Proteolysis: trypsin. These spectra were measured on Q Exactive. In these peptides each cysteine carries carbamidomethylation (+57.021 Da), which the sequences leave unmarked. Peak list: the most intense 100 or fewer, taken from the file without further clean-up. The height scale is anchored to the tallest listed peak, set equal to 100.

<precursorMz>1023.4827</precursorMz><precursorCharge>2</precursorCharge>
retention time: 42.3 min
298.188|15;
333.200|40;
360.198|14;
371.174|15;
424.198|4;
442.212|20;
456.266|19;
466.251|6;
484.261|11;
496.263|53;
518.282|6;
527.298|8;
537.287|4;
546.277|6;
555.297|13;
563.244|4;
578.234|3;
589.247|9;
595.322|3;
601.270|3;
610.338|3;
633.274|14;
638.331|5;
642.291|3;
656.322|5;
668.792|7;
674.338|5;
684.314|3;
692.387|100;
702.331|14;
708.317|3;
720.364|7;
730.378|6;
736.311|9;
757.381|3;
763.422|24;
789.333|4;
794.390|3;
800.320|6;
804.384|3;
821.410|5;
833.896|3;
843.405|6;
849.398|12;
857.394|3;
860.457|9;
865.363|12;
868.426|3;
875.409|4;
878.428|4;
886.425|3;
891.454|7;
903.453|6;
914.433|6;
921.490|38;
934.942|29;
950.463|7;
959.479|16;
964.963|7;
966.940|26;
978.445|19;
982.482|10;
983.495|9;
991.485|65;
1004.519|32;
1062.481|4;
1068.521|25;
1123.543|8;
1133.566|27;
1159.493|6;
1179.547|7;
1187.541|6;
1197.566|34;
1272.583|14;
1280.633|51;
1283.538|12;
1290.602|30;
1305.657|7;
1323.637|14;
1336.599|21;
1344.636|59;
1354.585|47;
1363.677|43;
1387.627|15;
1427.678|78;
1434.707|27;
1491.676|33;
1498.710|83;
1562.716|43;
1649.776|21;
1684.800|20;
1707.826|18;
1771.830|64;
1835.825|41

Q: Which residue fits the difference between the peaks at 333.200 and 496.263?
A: The peaks are 163.063 apart, matching tyrosine (Y) with residue mass 163.063.

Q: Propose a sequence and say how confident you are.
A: LPSWAM[+15.9949]FEM[+15.9949]GTAPVYWK
Certainty: 0.99

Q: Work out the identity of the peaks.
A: 333.200 = y2, 496.263 = y3, 595.322 = y4, 692.387 = y5, 763.422 = y6, 921.490 = y8, 1068.521 = y9, 1197.566 = y10, 1344.636 = y11, 1491.676 = y12, 1562.716 = y13, 1835.825 = y15, 966.940 = y16(2+), 484.261 = b4, 555.297 = b5, 702.331 = b6, 849.398 = b7, 978.445 = b8, 1283.538 = b11, 1354.585 = b12, 1133.566 = y10-CH4SO, 1179.547 = y10-H2O, 1280.633 = y11-CH4SO, 1427.678 = y12-CH4SO, 1498.710 = y13-CH4SO, 1684.800 = y14-CH4SO, 1771.830 = y15-CH4SO, 934.942 = y16-CH4SO(2+), 466.251 = b4-H2O, 537.287 = b5-H2O, 638.331 = b6-CH4SO, 684.314 = b6-H2O, 1336.599 = b12-H2O, 1649.776 = b15-CH4SO, 456.266 = a4, 527.298 = a5, 674.338 = a6, 821.410 = a7, 991.485 = precursor-CH4SO(2+), 371.174 = PSW internal, 442.212 = PSWA internal, 546.277 = PVYW internal, 589.247 = PSWAM[+15.9949] internal

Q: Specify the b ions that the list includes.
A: b4, b5, b6, b7, b8, b11 and b12.

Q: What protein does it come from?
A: Protein POST-ILLUMINATION CHLOROPHYLL FLUORESCENCE INCREASE, chloroplastic (PIFI, Q9LVZ5), residues 64 to 80; it is shared, with other genes numbering 2.